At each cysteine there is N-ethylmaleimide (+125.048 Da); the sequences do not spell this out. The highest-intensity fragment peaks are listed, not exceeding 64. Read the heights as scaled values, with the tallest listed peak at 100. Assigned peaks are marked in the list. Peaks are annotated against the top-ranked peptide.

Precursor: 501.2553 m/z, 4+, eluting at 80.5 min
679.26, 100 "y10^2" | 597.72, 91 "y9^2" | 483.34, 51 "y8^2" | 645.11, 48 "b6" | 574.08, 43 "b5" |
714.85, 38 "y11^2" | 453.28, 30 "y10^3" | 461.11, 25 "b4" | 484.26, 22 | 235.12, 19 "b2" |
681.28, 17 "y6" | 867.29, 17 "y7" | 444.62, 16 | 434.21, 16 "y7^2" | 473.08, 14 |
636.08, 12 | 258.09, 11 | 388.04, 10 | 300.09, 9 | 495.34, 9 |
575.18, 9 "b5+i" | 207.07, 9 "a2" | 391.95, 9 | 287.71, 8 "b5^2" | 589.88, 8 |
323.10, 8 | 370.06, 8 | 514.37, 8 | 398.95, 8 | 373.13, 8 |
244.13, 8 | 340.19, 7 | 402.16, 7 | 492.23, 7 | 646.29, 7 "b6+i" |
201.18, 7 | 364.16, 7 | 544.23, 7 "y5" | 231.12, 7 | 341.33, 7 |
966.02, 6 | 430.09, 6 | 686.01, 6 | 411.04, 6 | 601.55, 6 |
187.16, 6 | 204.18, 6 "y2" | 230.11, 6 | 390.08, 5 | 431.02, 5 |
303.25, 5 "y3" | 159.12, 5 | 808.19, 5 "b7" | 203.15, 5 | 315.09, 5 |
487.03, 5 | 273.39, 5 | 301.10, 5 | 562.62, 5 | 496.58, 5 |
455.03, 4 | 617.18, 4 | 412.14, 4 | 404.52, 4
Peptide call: PHPELAYCVWHIQVGK - very high, 99%
Modified residues: only the fixed ones
Formula: C94H136N24O23S
Monoisotopic mass: 2000.9931 Da
Bonds covered: 11 of 15
Protein match: CUB and zona pellucida-like domain-containing protein 1 (Cuzd1, P70412)
Location: 173-188
Precursor neutral mass: 2000.992 Da

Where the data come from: Enzymatic digestion was performed using trypsin. The instrument in this experiment was Orbitrap Fusion Lumos; ions were fragmented by HCD. Fragments were measured at unit resolution, so match them within 0.5 m/z.